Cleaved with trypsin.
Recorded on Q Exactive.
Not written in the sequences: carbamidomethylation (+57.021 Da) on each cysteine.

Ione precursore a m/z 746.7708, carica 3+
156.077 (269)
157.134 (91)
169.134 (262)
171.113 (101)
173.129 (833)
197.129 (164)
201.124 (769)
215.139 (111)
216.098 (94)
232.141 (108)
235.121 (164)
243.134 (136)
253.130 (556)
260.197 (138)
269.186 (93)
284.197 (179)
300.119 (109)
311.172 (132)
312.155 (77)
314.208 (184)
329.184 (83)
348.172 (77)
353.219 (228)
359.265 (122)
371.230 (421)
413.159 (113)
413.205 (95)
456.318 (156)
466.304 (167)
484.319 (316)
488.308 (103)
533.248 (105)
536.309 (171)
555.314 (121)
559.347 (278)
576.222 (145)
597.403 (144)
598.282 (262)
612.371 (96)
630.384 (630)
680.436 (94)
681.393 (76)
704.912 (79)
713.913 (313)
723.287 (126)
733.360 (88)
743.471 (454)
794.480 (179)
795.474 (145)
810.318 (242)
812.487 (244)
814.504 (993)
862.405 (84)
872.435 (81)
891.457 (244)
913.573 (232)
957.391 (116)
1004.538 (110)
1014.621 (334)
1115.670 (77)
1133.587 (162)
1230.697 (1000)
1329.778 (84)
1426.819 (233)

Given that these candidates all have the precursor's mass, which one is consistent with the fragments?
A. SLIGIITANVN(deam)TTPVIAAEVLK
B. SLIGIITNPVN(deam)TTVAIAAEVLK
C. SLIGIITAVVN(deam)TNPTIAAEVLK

Candidate B. Match counts for b and y ions: 11 for A, 19 for B and 11 for C.

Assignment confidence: confident
Explained peaks: 260.20: y2, 359.27: y3, 488.31: y4, 559.35: y5, 630.38: y6, 743.47: y7, 814.50: y8, 913.57: y9, 1014.62: y10, 1115.67: y11, 1230.70: y12, 1426.82: y14, 713.91: y14 2+, 201.12: b2, 314.21: b3, 371.23: b4, 484.32: b5, 597.40: b6, 812.49: b8, 612.37: y6-H2O, 704.91: y14-H2O 2+, 353.22: b4-H2O, 466.30: b5-H2O, 680.44: b7-H2O, 794.48: b8-H2O, 173.13: a2, 456.32: a5, 169.13: PV-CO internal, 171.11: IG internal, 197.13: PV internal, 215.14: IT internal, 216.10: TN internal, 284.20: LIG internal, 311.17: NPV internal, 312.16: PVN(deam) internal, 329.18: ITN internal, 413.21: PVN(deam)T internal, 795.47: b8-H2O isotope